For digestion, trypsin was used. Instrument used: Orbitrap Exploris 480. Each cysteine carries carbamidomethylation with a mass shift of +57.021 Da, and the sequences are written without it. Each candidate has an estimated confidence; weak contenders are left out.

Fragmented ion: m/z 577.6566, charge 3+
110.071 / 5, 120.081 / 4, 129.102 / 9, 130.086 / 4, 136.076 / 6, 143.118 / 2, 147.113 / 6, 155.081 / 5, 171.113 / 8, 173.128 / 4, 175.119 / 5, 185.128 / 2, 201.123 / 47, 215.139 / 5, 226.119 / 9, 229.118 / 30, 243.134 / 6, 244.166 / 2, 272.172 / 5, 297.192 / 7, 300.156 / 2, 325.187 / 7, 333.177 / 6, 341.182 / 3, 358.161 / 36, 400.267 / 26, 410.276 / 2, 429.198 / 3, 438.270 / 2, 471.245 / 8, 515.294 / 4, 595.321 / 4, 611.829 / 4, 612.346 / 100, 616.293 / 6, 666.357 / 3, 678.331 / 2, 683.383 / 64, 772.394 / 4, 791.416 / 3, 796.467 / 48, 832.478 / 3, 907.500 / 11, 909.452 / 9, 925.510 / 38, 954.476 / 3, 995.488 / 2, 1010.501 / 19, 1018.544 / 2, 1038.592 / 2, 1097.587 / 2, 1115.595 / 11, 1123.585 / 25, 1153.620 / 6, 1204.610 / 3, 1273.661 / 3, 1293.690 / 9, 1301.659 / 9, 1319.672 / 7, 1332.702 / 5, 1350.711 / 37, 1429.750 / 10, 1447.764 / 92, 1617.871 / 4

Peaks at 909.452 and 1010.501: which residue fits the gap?
The gap is 101.049, which matches threonine (T), residue mass 101.048.

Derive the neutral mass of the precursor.
Result 1729.948 Da; calc: (m/z − 1.00728) × 3.

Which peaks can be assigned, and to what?
1447.764 [y14], 1350.711 [y13], 1123.585 [y10], 1010.501 [y9], 1429.750 [y14-H2O], 909.452 [y8], 226.119 [PGA internal], 1293.690 [y12], 129.102 [y1-H2O], 171.113 [b2], 325.187 [GLPG internal], 333.177 [y3], 147.113 [y1], 616.293 [y6], 110.071 [imm. H], 1332.702 [y13-H2O], 772.394 [y7], 130.086 [y1-NH3], 611.829 [y11^2], 1617.871 [y16], 143.118 [a2], 410.276 [a5], 438.270 [b5]

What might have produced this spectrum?
IGLPGAVLTHRPADGEK (99%)

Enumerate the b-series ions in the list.
b2 and b5.